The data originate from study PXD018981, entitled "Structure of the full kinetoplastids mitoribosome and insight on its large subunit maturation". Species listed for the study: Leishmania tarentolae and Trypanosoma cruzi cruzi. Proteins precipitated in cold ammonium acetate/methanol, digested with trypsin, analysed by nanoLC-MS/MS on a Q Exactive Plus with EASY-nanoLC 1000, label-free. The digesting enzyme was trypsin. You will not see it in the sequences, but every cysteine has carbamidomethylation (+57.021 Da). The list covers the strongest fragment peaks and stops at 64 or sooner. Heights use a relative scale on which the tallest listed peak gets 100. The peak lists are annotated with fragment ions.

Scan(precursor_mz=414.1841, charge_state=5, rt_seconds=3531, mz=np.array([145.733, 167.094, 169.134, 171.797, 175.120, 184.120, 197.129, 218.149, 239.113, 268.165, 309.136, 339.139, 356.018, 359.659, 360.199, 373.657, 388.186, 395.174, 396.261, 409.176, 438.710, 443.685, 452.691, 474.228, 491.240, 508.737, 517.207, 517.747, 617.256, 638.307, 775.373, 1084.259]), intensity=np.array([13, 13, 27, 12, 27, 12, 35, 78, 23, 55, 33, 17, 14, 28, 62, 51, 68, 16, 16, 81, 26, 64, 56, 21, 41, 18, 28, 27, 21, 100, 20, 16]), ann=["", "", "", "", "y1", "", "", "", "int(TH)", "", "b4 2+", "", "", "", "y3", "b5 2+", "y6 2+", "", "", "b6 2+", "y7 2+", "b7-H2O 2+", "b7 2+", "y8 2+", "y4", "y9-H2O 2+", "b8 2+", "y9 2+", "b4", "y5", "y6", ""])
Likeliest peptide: YCRHEASESATHFMGQR 0.99
Modifications: only the fixed ones; Elemental formula: C85H127N29O28S2; Error: -0.3 ppm; Share of listed intensity explained: 69%; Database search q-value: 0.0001; Precursor neutral mass: 2065.884 Da; Order not shown by the fragments: Y1-H4, G15-Q16